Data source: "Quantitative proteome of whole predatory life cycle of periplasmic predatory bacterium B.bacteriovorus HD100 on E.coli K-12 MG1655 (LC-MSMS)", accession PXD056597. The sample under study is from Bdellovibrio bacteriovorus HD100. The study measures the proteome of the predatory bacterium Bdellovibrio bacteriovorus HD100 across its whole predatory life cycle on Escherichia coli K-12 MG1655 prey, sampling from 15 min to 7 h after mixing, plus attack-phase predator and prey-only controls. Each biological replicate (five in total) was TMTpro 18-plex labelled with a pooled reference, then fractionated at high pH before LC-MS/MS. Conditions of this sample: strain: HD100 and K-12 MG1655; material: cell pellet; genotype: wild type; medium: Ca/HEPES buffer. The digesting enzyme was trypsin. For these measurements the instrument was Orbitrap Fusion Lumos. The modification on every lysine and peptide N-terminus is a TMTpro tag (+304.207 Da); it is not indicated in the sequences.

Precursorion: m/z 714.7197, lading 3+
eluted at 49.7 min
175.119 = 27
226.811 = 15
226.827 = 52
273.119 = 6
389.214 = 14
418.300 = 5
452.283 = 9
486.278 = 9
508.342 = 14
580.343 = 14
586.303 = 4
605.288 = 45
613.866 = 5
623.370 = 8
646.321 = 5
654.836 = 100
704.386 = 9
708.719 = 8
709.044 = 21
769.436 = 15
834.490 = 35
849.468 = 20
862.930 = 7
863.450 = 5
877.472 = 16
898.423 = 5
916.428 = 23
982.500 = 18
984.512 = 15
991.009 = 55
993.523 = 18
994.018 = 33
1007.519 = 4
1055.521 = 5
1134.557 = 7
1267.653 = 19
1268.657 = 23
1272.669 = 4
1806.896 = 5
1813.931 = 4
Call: LTVTDHVRPVDSEVDR, probability 90%
PTMs: only the fixed ones; Molecular formula: C85[13C]7H153N25[15N]2O31; Bond coverage: 7 of 15; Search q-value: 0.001; From protein: Protein-tyrosine phosphatase 2 (Bd1204, Q6MNP0); Residues: 173-188; Measured neutral mass: 2141.137 Da
Matched peaks: 175.119 [y1] | 389.214 [y3] | 605.288 [y5] | 916.428 [y8] | 586.303 [y10++] | 654.836 [y11++] | 862.930 [y15++] | 418.300 [b1] | 834.490 [b5] | 486.278 [b6++] | 613.866 [b8++] | 769.436 [b11++] | 877.472 [b13++] | 984.512 [b15++] | 273.119 [y2-NH3] | 898.423 [y8-H2O] | 1055.521 [y9-NH3] | 646.321 [y11-NH3++] | 708.719 [precursor-H2O+++] | 709.044 [precursor-NH3+++]